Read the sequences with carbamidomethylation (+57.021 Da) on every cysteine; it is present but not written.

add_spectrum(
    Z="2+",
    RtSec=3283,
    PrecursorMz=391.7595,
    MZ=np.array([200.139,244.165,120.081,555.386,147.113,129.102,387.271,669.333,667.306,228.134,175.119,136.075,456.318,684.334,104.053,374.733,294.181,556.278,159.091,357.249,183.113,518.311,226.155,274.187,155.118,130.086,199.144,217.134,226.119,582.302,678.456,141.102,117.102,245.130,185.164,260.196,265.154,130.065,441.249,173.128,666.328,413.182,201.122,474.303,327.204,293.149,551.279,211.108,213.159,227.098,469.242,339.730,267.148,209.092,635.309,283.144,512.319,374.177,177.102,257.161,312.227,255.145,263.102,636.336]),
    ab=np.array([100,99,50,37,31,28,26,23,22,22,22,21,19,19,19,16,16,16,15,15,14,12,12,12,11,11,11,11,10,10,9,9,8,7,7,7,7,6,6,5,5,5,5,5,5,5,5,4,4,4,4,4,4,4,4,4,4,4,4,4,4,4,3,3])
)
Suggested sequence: NIVVIPK
Estimated probability: 0.99
Formula: C37H67N9O9
Theoretical neutral mass: 781.5062 Da
Precursor mass error: -2.2 ppm
Intensity explained: 43%
Bonds covered: 5 of 6
Assigned peaks: 147.113 is y1; 244.165 is y2; 357.249 is y3; 456.318 is y4; 555.386 is y5; 228.134 is b2; 327.204 is b3; 129.102 is y1-H2O; 130.086 is y1-NH3; 226.155 is y2-H2O; 211.108 is b2-NH3; 200.139 is a2; 312.227 is internal IVV

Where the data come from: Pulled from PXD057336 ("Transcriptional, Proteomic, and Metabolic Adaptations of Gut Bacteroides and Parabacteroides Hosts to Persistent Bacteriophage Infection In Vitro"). Proteolytic enzyme: trypsin. The instrument was Orbitrap Exploris 480, and the fragmentation method was HCD.